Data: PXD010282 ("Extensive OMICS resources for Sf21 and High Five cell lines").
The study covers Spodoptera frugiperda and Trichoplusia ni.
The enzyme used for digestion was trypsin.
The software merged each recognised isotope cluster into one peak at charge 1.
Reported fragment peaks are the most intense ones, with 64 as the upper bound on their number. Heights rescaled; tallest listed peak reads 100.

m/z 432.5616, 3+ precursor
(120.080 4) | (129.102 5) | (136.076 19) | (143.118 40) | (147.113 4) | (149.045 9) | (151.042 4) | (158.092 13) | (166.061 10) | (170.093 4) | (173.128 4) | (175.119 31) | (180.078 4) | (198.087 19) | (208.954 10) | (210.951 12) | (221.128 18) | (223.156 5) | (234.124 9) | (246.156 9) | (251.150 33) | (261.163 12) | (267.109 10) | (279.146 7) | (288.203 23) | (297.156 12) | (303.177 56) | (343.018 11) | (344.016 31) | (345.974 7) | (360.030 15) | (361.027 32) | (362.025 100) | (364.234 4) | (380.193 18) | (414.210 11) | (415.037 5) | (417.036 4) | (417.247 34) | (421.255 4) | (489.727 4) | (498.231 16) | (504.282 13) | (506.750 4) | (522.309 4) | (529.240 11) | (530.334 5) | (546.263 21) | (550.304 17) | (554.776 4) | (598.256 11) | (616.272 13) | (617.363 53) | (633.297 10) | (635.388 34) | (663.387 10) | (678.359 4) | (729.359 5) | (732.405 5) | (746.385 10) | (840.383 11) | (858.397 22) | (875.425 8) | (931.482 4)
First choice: GLLHELSNEGAR
P(correct): 99%
Chemical formula: C54H90N18O19; Error: +0.0 ppm; Explained intensity: 39%; Bond coverage: 8 of 11; Precursor neutral mass: 1294.663 Da; Residues the ladder does not order: G1-L3, N8-E9
What each peak is: 143.118 [a2+], 158.092 [y1-NH3+], 175.119 [y1+], 246.156 [y2+], 303.177 [y3+], 364.234 [int LLH], 380.193 [int LHE], 414.210 [y4-H2O+], 421.255 [b4+], 498.231 [y9-NH3++], 506.750 [y9++], 522.309 [a5+], 529.240 [y5-NH3+], 546.263 [y5+], 550.304 [b5+], 554.776 [y10-NH3++], 616.272 [y6-NH3+], 633.297 [y6+], 635.388 [a6+], 663.387 [b6+], 729.359 [y7-NH3+], 732.405 [b7-H2O+], 746.385 [y7+], 858.397 [y8-NH3+], 875.425 [y8+]